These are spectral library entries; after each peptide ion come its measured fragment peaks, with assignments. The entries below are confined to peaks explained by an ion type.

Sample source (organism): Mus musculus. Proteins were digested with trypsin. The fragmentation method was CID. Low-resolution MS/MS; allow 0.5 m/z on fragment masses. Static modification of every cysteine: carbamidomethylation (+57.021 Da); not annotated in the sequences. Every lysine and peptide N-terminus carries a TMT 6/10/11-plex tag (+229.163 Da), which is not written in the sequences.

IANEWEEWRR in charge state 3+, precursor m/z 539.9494
175.1	8	y1
259.2	26	y3++ or y5+++
323.7	16	y4++
481.2	100	y6++
517.0	7	y3
528.2	12	b3
534.0	57	precursor-H2O+++
638.2	11	y9++
646.1	6	y4
657.1	71	b4
658.2	12	b4 iso1
722.3	51	b9++
758.2	16	y5-NH3
843.2	9	b5
972.2	9	b6
1101.2	8	b7
Confidence in the match: secure

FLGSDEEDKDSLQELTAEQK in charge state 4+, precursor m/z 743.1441
376.2	81	y1
504.3	100	y2
505.2	20	y2 iso1
615.2	15	y3-H2O
633.1	88	y3
704.2	32	y4
797.9	18	b10++
805.2	20	y5
898.1	58	b12++
961.8	24	b13++
1026.7	69	b14++
1083.3	92	b15++
1133.9	59	b16++
1169.5	42	b17++
Confidence in the match: secure

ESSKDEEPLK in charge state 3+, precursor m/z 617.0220
376.3	7	y1
446.2	3	b2
503.5	100	b5++
568.0	37	b6++
586.4	40	y3
587.5	15	y3 iso1
611.1	29	precursor-H2O+++
632.5	67	b7++
659.0	3	y7++
697.4	2	y4-H2O
715.5	8	y4
737.7	9	b9++
745.8	8	y9++
844.5	21	y5
Confidence in the match: secure